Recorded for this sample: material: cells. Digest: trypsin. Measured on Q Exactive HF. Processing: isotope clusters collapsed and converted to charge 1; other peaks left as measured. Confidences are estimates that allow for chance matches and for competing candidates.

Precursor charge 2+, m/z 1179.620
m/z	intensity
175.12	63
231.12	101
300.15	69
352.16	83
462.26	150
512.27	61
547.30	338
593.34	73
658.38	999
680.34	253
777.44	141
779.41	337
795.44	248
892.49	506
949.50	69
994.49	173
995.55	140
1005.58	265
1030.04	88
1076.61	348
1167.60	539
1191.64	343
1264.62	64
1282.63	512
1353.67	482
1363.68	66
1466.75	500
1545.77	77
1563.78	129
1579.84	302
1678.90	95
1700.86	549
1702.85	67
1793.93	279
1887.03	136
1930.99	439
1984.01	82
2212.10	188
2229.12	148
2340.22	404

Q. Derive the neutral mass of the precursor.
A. It comes to 2357.225 Da, via (m/z − 1.00728) × 2.

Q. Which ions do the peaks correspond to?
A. 462.26 = y4 | 658.38 = y6 | 795.44 = y7 | 995.55 = y9 | 1167.60 = y11 | 1282.63 = y12 | 1353.67 = y13 | 1466.75 = y14 | 1579.84 = y15 | 1678.90 = y16 | 1793.93 = y17 | 1930.99 = y18 | 1030.04 = y19²⁺ | 300.15 = b3 | 680.34 = b6 | 779.41 = b7 | 892.49 = b8 | 1005.58 = b9 | 1076.61 = b10 | 1191.64 = b11 | 1363.68 = b13 | 1563.78 = b15 | 1700.86 = b16 | 1984.01 = b19 | 2212.10 = b21 | 777.44 = y7-H2O | 1264.62 = y12-H2O | 547.30 = b5-H2O | 352.16 = internal-HDV | 512.27 = internal-PVSVE

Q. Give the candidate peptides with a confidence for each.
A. DAIKHDVILAN(+0.98)GDTVHPVSVEK - 0.99

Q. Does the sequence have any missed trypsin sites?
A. 1 (after K4).

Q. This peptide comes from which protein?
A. Bifunctional IPC transferase and DIPP synthase (spsI2, A0ABY3YVY7), residues 98 to 119.

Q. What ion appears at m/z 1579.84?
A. At m/z 1579.84 the ion is y15, which denotes the last 15 residues (ILANGDTVHPVSVEK), charge 1+.

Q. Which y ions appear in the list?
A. y4, y6, y7, y9, y11, y12, y13, y14, y15, y16, y17, y18 and y19.